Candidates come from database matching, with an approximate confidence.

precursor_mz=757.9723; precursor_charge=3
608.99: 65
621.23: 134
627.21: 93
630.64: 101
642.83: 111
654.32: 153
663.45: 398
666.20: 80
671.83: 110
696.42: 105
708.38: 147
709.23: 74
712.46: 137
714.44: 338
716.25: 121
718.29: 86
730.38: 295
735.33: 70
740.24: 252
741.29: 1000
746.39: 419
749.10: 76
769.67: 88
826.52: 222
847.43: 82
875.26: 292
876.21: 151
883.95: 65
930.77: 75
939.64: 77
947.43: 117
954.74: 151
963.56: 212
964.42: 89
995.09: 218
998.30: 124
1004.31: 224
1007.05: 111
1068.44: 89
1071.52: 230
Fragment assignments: b12++ = 663.45; b20+++ = 714.44; b15++ = 826.52; b18++ = 963.56; y6+ = 621.23; y9+ = 947.43; b19++ = 1007.05; b14++ = 769.67; y7-NH3+ = 718.29; b7+ = 847.43; y7+ = 735.33
Possible identities:
- ERDGKTC(cam)SGC(cam)SSPDNGGC(cam)SQL (90%)
Share of listed intensity explained: 27%
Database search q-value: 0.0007
From protein: Pro-epidermal growth factor (EGF, P01133)
Taxon: Homo sapiens
Order not fixed by the main ion series: E1-C7, S8-S12, P13-D14, G16-C18

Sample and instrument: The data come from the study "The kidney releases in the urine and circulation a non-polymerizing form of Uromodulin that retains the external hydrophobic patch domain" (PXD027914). Organism of origin: Homo sapiens. Conditions of this sample: method: Orbitrap Fusion Lumos, chymotrypsin digest, CID. The enzyme used for digestion was chymotrypsin. Spectra were acquired by CID fragmentation. Fragment tolerance: 0.5 m/z.